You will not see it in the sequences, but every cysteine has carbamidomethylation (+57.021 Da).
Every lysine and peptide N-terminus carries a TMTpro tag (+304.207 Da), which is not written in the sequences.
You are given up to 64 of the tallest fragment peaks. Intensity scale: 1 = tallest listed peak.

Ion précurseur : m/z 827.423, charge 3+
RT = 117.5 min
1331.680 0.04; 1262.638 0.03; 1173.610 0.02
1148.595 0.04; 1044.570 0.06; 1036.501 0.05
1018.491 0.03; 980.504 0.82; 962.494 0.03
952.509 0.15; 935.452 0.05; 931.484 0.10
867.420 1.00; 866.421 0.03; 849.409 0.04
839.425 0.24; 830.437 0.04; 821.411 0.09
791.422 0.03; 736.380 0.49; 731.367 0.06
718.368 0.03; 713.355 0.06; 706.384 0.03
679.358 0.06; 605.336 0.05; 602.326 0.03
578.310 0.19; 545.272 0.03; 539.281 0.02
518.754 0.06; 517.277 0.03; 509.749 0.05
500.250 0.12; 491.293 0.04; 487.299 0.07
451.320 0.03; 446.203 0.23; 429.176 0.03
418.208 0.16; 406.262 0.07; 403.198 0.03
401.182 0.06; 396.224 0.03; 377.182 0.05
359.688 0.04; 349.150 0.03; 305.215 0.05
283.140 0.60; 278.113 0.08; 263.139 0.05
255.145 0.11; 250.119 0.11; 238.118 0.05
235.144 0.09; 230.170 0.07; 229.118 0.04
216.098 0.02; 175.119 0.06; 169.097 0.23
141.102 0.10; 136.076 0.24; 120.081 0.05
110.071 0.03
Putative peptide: WNTDNTLGTEITVEDQLAR
Reliability: 99%
Mods: only the fixed ones
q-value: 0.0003
Protein match: Non-selective voltage-gated ion channel VDAC1 (VDAC1, P21796)
Position in protein: 75-93
Order not fixed by the main ion series: G8-T9, Q16-A18
Fragment assignments:
y1	175.119
whole tag	305.215
y4	487.299
b1	491.293
y5	602.326
b2	605.336
b3	706.384
y6-18	713.355
y6	731.367
b4	821.411
y7	830.437
y8	931.484
b5	935.452
b6-18	1018.491
b6	1036.501
y9	1044.570
y10	1173.610
y12	1331.680

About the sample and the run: Sampled organism(s): Homo sapiens. The protein sample was treated with trypsin for digestion. Fragmentation: HCD; instrument: Orbitrap Exploris 480.